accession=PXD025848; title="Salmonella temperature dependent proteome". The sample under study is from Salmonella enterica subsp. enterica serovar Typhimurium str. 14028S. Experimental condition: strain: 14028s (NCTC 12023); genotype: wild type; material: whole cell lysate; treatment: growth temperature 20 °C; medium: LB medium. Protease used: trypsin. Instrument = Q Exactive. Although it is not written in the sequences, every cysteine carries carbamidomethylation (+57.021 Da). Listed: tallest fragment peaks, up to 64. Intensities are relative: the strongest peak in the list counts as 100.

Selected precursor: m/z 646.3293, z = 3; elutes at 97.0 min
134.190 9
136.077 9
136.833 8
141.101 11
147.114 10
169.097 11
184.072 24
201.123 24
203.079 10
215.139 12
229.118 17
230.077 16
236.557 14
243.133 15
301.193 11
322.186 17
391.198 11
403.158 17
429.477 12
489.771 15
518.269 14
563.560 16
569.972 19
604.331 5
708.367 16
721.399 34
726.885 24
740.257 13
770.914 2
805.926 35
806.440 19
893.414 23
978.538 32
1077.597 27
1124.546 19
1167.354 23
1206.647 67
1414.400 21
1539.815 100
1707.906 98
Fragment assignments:
141.10 → int. PA-CO
169.10 → int. PA
201.12 → int. VE-CO
215.14 → int. LT
229.12 → int. VE
230.08 → b2
322.19 → y2
489.77 → y8 2+
569.97 → y15 3+
721.40 → y6
805.93 → y14 2+
978.54 → y8
1077.60 → y9
1206.65 → y10
1539.82 → y13
1707.91 → y15
Top candidate: NDPASFVEVEKGQLTFR
Confidence: near certain
Monoisotopic mass: 1935.9690 Da | Error: -1.5 ppm | Explained intensity: 61% | Measured neutral mass: 1935.966 Da